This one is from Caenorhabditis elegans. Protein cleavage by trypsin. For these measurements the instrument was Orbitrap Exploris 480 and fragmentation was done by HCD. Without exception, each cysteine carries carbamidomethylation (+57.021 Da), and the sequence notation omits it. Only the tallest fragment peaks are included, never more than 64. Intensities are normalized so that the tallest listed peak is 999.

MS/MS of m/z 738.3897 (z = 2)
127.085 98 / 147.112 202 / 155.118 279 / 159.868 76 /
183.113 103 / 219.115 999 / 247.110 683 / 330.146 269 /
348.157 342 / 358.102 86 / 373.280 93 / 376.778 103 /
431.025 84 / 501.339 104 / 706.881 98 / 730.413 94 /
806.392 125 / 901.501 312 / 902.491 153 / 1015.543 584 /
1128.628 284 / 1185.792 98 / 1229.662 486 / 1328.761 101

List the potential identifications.
M(+15.99)VTINGDDLQLLK
Conf.: confident
Lower-ranked matches: none close

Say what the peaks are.
* 147.112 = y1
* 183.113 = b2-CH4SO
* 219.115 = a2
* 247.110 = b2
* 330.146 = b3-H2O
* 348.157 = b3
* 373.280 = y3
* 501.339 = y4
* 901.501 = y8
* 1015.543 = y9
* 1128.628 = y10
* 1229.662 = y11
* 1328.761 = y12

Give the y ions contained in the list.
y1, y3, y4, y8, y9, y10, y11 and y12.